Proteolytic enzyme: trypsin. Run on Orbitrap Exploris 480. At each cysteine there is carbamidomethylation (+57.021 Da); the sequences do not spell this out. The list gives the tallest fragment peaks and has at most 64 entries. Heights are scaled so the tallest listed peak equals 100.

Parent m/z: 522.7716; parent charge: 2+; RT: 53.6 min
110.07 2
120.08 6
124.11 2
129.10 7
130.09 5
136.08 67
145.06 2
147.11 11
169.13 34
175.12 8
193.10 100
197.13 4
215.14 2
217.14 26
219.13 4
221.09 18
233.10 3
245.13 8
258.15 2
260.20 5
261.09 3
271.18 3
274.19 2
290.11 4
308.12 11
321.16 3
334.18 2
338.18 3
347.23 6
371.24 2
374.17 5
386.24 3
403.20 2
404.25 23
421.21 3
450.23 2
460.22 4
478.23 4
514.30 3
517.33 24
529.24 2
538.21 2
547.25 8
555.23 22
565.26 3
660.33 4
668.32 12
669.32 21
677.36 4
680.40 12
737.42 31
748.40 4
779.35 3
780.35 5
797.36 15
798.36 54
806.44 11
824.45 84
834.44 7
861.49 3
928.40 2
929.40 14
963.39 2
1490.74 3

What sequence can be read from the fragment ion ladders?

The precursor ion at m/z 522.7716 carries charge 2+, so its neutral mass is 1043.529 Da.

y series, C-terminal end first, starting from the mass of water plus a proton (19.018):
y1 147.11: +128.09 = K
y2 260.20: +113.09 = L/I
y3 347.23: +87.03 = S
y4 404.25: +57.02 = G
y5 517.33: +113.08 = L/I
y6 680.40: +163.07 = Y
y7 737.42: +57.02 = G
y8 824.45: +87.03 = S
MH+ minus the last y ion: 220.09 = a mass that would fit G + Y

b ions read from the N-terminal end; the starting point is a proton (1.007):
b2 221.09: +220.08 = a mass that would fit G + Y
b3 308.12: +87.03 = S

Result: {220.08}SGYLGSLK, incomplete where a mass is shown. Each L may be isoleucine.

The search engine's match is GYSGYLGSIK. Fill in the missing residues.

220.08 Da is GY, whose residues add up to 220.085.
Total: 1043.529 Da calculated, 1043.529 Da from the precursor.

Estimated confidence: 99%
Peak labels: y_1 +K (147.11) | y_2 +I (260.20) | y_3 +S (347.23) | y_4 +G (404.25) | y_5 +L (517.33) | y_6 +Y (680.40) | y_7 +G (737.42) | y_8 +S (824.45) | b_2 +GY (221.09) | b_3 +S (308.12) | y_1-H2O (129.10) | y_1-NH3 (130.09) | y_4-H2O (386.24) | y_8-H2O (806.44) | b_3-H2O (290.11) | a_2 (193.10) | internal-SG (145.06) | internal-LGS (258.15) | internal-GYL (334.18) | internal-SGYL (421.21) | immonium Y (136.08)